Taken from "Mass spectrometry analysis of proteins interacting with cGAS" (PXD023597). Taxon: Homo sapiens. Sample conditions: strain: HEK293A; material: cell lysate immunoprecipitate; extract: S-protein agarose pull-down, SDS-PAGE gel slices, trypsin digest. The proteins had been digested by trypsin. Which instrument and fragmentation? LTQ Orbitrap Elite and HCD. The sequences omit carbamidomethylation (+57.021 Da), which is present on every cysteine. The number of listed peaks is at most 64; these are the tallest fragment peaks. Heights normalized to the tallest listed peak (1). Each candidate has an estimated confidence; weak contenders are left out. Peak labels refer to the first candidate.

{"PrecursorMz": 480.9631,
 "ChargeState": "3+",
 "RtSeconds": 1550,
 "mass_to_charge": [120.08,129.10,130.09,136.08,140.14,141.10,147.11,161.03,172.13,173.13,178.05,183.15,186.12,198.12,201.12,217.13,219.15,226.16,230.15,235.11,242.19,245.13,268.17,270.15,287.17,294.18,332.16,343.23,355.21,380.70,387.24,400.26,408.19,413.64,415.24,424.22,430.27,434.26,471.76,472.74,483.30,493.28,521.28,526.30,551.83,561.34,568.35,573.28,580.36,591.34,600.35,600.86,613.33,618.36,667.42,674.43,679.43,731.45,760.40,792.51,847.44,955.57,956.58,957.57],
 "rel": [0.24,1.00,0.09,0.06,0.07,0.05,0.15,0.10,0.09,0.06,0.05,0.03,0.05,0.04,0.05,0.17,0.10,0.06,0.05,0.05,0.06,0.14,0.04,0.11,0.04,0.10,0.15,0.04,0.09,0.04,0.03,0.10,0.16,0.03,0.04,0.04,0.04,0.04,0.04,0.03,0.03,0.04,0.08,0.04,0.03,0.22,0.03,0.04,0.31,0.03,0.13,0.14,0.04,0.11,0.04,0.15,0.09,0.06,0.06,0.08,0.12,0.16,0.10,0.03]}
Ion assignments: {"147.11": "y1", "355.21": "y3", "483.30": "y4", "580.36": "y5", "679.43": "y6", "792.51": "y7", "955.57": "y8", "551.83": "y9^2", "600.35": "y10^2", "242.19": "b2", "129.10": "y1-H2O", "130.09": "y1-NH3", "201.12": "y2-NH3", "408.19": "int. PFY", "521.28": "int. PFYL", "120.08": "F immonium", "136.08": "Y immonium"}
Peptide candidates:
  LKPFYLVPKHAK [99%]
Mods: none
Molecular formula: C72H113N17O14
Mass error: +1.5 ppm
Explained intensity: 46%
Source protein: Cyclic GMP-AMP synthase (CGAS, Q8N884)
Location: 354-365
Neutral mass: 1439.867 Da
Residues the ladder does not order: L1-K2, H10-A11